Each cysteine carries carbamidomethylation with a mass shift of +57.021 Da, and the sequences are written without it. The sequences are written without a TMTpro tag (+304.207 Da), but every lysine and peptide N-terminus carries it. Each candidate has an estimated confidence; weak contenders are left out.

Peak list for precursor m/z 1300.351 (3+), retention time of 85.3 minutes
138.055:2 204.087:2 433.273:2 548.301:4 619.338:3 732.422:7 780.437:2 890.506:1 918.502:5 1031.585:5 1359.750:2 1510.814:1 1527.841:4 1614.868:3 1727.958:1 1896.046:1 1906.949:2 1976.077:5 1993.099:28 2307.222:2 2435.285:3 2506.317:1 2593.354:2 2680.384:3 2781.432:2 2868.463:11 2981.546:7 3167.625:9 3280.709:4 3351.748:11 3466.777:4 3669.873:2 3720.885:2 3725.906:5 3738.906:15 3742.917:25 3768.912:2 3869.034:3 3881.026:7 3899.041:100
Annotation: 780.437 [y8] | 1359.750 [y14] | 1527.841 [y16 +PA] | 1614.868 [y17 +S] | 1727.958 [y18 +L] | 1896.046 [y20 +PA] | 1993.099 [y21 +P] | 2307.222 [y25] | 2435.285 [y27 +GA] | 2506.317 [y28 +A] | 2593.354 [y29 +S] | 2680.384 [y30 +S] | 2781.432 [y31 +T] | 2868.463 [y32 +S] | 2981.546 [y33 +I] | 3167.625 [y34 +W] | 3280.709 [y35 +L] | 3351.748 [y36 +A] | 3466.777 [y37 +D] | 433.273 [b1 +Q] | 548.301 [b2 +D] | 619.338 [b3 +A] | 732.422 [b4 +L] | 918.502 [b5 +W] | 1031.585 [b6 +I] | 1906.949 [b17] | 1510.814 [y16-17] | 1976.077 [y21-17] | 890.506 [a5] | 3899.041 [p]
Best match: QDALWISTSSAGAGGAEPPALSPAPASPARPVSPAPGR
ID confidence: high, 99%
Calculated monoisotopic mass: 3898.0298 Da | Matched intensity: 79% | Bonds covered: 19 of 37 | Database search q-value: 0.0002 | Source protein: Arf-GAP with GTPase, ANK repeat and PH domain-containing protein 2 (Agap2, Q8CGU4) | Protein positions: 73-110 | Organism: Rattus norvegicus | Residues the ladder does not order: G12-A13, G14-E17, P19-A20, P23-A24, P25-R30, P31-R38

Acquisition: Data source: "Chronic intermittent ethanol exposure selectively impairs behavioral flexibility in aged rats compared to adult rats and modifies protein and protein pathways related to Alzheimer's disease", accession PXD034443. Sample origin: Rattus norvegicus. The sample: material: hippocampus; time: young adult (8 weeks old at start); tmt mix: ethanol gavage and water gavage rats; fraction: 3. The proteins had been digested by trypsin. The mass spectrometer used for acquisition was Q Exactive HF.